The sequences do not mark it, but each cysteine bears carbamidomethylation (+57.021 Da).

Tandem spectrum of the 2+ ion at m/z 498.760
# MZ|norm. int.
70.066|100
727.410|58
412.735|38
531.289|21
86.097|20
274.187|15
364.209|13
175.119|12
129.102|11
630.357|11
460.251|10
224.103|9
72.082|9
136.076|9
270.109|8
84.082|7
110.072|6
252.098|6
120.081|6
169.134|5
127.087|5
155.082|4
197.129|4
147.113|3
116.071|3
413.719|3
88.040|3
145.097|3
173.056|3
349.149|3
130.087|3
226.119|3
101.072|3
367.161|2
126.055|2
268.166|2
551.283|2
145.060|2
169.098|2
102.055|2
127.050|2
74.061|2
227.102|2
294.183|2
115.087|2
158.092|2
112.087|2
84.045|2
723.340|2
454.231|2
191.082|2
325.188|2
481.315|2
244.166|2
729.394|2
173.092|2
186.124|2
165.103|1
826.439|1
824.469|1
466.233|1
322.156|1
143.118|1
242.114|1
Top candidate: DGPPVAGEVR
Probability correct: 99%
Chemical formula: C42H69N13O15; Intensity explained: 75%; Bonds covered: 7 of 9; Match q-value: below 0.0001; From protein: Uncharacterized protein (MXAN_1263, Q1DCV3); Location: 247-256; Organism: Myxococcus xanthus; Precursor neutral mass: 995.505 Da; Order taken from the database: D1-G2, G7-E8
Marked peaks: 70.07 imm P | 727.41 y7 | 412.74 y8^2 | 531.29 y5 | 274.19 y2 | 364.21 y7^2 | 175.12 y1 | 630.36 y6 | 460.25 y4 | 72.08 imm V | 270.11 b3 | 252.10 b3-H2O | 169.13 int. PV-CO | 127.09 int. GP-CO | 155.08 int. GP | 197.13 int. PV | 88.04 a1 | 173.06 b2 | 349.15 b4-H2O | 367.16 b4 | 268.17 int. PVA | 551.28 int. PPVAGE | 145.06 a2 | 102.06 imm E | 294.18 int. PPV | 158.09 y1-NH3 | 112.09 imm R-NH3 | 84.05 imm E-H2O | 454.23 int. PVAGE | 325.19 int. PVAG | 824.47 y8 | 466.23 b5 | 242.11 a3

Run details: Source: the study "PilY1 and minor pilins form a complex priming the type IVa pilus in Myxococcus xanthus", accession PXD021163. The sample originates from Myxococcus xanthus DK 1622. Protease used: trypsin. These spectra were measured on Q Exactive.